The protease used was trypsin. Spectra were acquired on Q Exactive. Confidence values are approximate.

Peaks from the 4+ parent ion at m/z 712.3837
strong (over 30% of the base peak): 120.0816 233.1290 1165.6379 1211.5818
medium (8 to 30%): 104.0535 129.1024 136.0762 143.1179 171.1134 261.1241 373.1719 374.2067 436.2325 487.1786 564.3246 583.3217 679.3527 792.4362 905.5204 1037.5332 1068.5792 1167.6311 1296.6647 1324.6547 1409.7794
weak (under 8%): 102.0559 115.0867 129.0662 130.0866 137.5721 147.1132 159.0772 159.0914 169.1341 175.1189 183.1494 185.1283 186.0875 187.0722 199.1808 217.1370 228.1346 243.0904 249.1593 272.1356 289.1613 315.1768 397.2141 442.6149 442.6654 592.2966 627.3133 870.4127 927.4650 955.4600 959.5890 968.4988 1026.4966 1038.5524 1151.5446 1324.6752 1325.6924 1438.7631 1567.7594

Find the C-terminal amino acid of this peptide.
K, that is, lysine.

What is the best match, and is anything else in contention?
IGGEFGVTHGLANAILMPYIIDFNRK
Estimated confidence: 99%

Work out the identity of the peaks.
147.1132 y1; 564.3246 y4; 679.3527 y5; 792.4362 y6; 905.5204 y7; 1068.5792 y8; 1165.6379 y9; 583.3217 y9++; 1296.6647 y10; 1409.7794 y11; 171.1134 b2; 228.1346 b3; 955.4600 b10; 627.3133 b13++; 1324.6547 b14; 129.1024 y1-H2O; 130.0866 y1-NH3; 143.1179 a2; 927.4650 a10; 159.0772 int GE-CO; 185.1283 int LA; 186.0875 int AN; 187.0722 int GE; 233.1290 int PY-CO; 261.1241 int PY; 374.2067 int PYI; 102.0559 imm E; 104.0535 imm M; 120.0816 imm F; 136.0762 imm Y

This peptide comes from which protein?
Iron-containing alcohol dehydrogenase (FUT82_07395, A0AAE6IT57, Treponema phagedenis), residues 269 to 294; it is shared, with other genes numbering 1.